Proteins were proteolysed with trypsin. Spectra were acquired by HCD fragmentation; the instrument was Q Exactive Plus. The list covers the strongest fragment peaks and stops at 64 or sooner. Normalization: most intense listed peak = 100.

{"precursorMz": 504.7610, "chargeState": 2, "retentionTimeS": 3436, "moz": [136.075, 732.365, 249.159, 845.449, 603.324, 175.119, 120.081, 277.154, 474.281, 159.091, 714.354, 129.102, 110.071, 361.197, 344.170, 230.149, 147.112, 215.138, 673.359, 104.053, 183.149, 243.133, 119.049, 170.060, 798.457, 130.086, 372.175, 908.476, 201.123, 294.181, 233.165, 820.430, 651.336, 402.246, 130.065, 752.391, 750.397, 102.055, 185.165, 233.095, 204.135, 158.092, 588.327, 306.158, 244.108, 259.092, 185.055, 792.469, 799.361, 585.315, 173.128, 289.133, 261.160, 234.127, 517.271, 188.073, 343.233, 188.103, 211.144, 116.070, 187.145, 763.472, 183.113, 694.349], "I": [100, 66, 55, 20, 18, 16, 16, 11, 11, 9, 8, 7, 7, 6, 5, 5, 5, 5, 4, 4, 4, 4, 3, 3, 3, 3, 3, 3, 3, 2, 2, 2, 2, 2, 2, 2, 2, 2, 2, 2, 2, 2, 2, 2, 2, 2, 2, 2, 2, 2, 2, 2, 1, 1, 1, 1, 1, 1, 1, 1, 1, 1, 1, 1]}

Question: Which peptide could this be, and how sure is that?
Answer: {"YLEELWR": "99%"}

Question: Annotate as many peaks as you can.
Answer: 102.055 is immonium E, 136.075 is immonium Y, 158.092 is y1-NH3, 159.091 is immonium W, 175.119 is y1, 215.138 is internal LE-CO, 243.133 is internal LE, 249.159 is a2, 259.092 is internal EE, 277.154 is b2, 344.170 is y2-NH3, 361.197 is y2, 372.175 is internal LEE, 474.281 is y3, 585.315 is y4-H2O, 603.324 is y4, 714.354 is y5-H2O, 732.365 is y5, 845.449 is y6

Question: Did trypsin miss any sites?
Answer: None.